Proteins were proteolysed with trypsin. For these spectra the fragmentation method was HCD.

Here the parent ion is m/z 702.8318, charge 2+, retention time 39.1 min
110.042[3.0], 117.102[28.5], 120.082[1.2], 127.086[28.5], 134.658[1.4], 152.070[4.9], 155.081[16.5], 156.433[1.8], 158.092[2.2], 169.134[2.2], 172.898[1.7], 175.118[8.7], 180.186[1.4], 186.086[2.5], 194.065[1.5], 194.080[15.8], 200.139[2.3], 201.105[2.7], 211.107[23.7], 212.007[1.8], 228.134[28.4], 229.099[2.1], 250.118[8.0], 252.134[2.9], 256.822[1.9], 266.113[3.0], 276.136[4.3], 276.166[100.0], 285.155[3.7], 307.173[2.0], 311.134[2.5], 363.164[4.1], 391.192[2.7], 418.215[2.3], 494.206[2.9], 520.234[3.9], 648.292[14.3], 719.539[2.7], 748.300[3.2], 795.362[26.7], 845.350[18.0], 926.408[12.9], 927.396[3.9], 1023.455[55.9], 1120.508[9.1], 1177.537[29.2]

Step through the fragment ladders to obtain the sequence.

From precursor m/z 702.8318 and charge 2+, the neutral mass comes to 1403.649 Da.

The y series goes from the C-terminus, and its starting value is water plus a proton (19.018):
y1 175.118: +156.100 = R
y2 276.166: +101.048 = T
y3 391.192: +115.026 = D
y4 520.234: +129.042 = E
y5 648.292: +128.058 = Q
y6 795.362: +147.070 = F
y7 926.408: +131.046 = M
y8 1023.455: +97.047 = P
y9 1120.508: +97.053 = P
y10 1177.537: +57.029 = G
Final y -> MH+: 227.12 = maybe A + R, or L/I + N, or Q + V; order not shown

b fragments, read from the N-terminus, starting with one proton (1.007):
b2 228.134: +227.127 = maybe A + R, or L/I + N, or Q + V; order not shown
b3 285.155: +57.021 = G

So far the sequence reads (227.127 Da)GPPMFQEDTR, with masses in place of the unread parts.

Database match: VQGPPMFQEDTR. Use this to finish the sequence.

The gap of 227.127 is VQ, calculated 227.127.
The whole peptide comes to 1403.650 Da, against 1403.649 measured.

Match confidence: firm
Marked peaks: 120.08: Imm-F | 127.09: internal GP-28 | 155.08: internal GP | 158.09: y1-17 | 175.12: y1 | 186.09: internal QG | 200.14: a2 | 201.11: internal PM-28 | 211.11: b2-17 | 228.13: b2 | 229.10: internal PM | 252.13: internal GPP | 276.14: internal FQ | 276.17: y2 | 285.16: b3 | 391.19: y3 | 520.23: y4 | 648.29: y5 | 748.30: internal PMFQED | 795.36: y6 | 926.41: y7 | 1023.46: y8 | 1120.51: y9 | 1177.54: y10